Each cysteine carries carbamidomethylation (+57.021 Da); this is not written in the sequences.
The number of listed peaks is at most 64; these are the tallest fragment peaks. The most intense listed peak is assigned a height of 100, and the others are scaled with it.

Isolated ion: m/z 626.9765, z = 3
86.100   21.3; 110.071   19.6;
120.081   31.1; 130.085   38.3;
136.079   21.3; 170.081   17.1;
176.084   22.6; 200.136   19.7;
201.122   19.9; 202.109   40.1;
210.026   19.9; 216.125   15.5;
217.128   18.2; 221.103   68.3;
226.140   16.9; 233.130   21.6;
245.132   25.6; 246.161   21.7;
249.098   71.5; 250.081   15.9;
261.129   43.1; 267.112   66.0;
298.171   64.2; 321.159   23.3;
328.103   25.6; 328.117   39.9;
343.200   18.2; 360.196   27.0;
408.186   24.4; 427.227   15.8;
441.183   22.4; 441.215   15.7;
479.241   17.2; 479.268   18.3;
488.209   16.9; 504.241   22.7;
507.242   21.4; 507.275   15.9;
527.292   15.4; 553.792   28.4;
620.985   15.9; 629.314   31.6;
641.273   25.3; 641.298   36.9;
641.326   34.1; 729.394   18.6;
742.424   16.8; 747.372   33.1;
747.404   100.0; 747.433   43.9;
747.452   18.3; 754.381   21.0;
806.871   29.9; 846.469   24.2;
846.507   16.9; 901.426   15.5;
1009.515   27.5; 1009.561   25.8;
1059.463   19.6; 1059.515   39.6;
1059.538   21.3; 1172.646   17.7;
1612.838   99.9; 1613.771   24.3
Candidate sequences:
1) EHPDDLLSAFIHEEAR (confidence 0.99)
Modifications: none
Molecular formula: C82H123N23O28
Calculated monoisotopic mass: 1877.8908 Da
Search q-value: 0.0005
Precursor neutral mass: 1877.908 Da
Residues the ladder does not order: E1-H2, P3-L6, S8-A9, A15-R16
Peak labels: y14 = 1612.84, b2-H2O = 249.10, b2 = 267.11, internal PDD = 328.12, y9 = 1059.52, y5 = 641.30, imm F = 120.08, y14++ = 806.87, y5++ = 321.16, y4 = 504.24, y2 = 246.16, y6 = 754.38, imm H = 110.07, y10 = 1172.65, p-H2O+++ = 620.99, y7 = 901.43

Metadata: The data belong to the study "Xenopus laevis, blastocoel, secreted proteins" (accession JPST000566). Species sampled: Xenopus laevis. Proteome analysis of blastocoel fluid from Xenopus laevis embryos to identify secreted proteins, using sensitive nanoLC-MS/MS with miniaturized spray columns. The digesting enzyme was trypsin.